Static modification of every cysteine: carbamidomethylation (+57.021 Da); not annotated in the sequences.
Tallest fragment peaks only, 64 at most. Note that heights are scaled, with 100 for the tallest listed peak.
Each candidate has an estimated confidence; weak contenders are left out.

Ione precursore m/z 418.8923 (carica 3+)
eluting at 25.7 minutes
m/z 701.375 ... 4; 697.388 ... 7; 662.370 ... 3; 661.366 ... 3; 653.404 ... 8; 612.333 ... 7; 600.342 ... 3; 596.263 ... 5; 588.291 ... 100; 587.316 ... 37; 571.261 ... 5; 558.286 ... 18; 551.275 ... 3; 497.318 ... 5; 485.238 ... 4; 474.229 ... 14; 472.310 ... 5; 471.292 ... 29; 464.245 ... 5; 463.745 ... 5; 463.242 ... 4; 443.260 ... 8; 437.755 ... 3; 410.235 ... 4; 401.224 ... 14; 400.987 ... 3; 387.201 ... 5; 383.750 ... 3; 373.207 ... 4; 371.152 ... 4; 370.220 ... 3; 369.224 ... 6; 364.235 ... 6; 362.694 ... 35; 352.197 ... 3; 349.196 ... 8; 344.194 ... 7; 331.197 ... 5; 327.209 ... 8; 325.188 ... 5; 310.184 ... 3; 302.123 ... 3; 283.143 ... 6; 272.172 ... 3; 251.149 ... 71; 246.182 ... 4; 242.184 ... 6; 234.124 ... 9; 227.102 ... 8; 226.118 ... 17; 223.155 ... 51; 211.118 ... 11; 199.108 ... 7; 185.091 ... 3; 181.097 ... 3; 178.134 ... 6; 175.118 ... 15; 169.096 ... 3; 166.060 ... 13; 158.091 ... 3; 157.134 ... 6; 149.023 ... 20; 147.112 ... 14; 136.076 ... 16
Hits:
#1 KGSAVDPEPQVK: probable
PTMs: none
Calculated mass: 1253.6616 Da
Precursor error: -5.2 ppm
Matched intensity: 14%
Bond coverage: 7 of 11
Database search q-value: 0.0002
Protein's organism: Cricetulus griseus
Neutral mass: 1253.655 Da
Residues whose order the peaks leave open: K1-A4, P9-Q10
Fragment matches: 471.292 [y4], 558.286 [b6], 147.112 [y1], 443.260 [b5], 349.196 [y6++], 344.194 [b4], 697.388 [y6], 246.182 [y2], 169.096 [b2-NH3], 600.342 [y5]
Probably co-isolated: LHISPDR/2 at m/z 419.23, with 175.118 [y1], 251.149 [b2], 364.235 [b3], 387.201 [y3], 474.229 [y4], 587.316 [y5]

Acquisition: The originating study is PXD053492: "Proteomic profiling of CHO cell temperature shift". The origin of the sample is Cricetulus griseus. The digesting enzyme was trypsin. Acquisition: HCD on Orbitrap Eclipse.